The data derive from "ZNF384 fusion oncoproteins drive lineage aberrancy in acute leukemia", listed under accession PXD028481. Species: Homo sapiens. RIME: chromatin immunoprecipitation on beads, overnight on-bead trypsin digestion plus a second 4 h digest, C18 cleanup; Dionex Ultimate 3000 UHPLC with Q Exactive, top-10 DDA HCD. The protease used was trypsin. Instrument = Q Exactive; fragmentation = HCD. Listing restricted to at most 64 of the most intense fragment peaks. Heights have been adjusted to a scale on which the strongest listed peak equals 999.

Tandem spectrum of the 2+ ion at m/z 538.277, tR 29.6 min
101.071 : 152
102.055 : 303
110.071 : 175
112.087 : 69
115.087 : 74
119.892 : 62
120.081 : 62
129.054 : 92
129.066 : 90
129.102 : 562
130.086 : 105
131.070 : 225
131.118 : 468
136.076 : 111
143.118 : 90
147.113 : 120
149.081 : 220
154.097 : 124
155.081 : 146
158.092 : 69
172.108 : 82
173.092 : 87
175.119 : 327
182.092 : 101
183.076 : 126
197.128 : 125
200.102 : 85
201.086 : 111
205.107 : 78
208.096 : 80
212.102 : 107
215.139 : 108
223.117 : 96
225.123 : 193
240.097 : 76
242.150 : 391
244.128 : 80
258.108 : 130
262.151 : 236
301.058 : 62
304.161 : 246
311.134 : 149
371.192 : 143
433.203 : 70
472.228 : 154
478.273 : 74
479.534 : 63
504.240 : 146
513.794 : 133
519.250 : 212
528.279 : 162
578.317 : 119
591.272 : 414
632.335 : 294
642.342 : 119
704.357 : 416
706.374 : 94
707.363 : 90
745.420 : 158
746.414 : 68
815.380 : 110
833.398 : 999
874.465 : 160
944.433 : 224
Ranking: no peptide assigned